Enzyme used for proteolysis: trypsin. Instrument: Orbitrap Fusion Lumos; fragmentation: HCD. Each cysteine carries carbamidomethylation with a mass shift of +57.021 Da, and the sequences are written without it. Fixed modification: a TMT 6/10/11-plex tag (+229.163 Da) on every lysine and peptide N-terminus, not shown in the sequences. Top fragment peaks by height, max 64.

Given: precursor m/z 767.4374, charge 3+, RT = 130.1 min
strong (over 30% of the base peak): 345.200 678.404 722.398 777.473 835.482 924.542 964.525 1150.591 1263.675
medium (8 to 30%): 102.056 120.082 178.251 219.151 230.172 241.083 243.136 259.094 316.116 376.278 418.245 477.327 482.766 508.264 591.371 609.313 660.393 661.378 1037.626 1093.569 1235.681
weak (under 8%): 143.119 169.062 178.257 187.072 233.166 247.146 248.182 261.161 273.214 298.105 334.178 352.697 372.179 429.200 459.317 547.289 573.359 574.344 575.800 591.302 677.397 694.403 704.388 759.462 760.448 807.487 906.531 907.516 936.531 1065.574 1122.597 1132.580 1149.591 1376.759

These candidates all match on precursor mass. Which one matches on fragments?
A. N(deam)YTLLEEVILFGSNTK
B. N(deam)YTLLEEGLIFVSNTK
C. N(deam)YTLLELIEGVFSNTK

(B)
Matching b and y ions: 11 for A, 17 for B and 12 for C.

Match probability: 99%
Identified fragments: 102.06 (Imm-E); 120.08 (Imm-F); 169.06 (EG-H2O internal); 187.07 (EG internal); 219.15 (FV-CO internal); 230.17 (intact tag); 233.17 (IF-CO internal); 241.08 (EE-H2O internal); 243.14 (LE internal); 247.15 (FV internal); 259.09 (EE internal); 261.16 (IF internal); 298.11 (EEG-H2O internal); 316.12 (EEG internal); 334.18 (FVS internal); 345.20 (b1); 372.18 (LEE internal); 376.28 (y1); 429.20 (LEEG internal); 459.32 (y2-H2O); 477.33 (y2); 508.26 (b2); 573.36 (y3-H2O); 574.34 (y3-NH3); 591.30 (b3-H2O); 591.37 (y3); 609.31 (b3); 660.39 (y4-H2O); 661.38 (y4-NH3); 678.40 (y4); 694.40 (a4); 704.39 (b4-H2O); 722.40 (b4); 759.46 (y5-H2O); 760.45 (y5-NH3); 777.47 (y5); 807.49 (a5); 835.48 (b5); 906.53 (y6-H2O); 907.52 (y6-NH3); 924.54 (y6); 936.53 (a6); 964.53 (b6); 1037.63 (y7); 1065.57 (a7); 1093.57 (b7); 1122.60 (a8); 1132.58 (b8-H2O); 1150.59 (b8); 1235.68 (a9); 1263.68 (b9); 1376.76 (b10)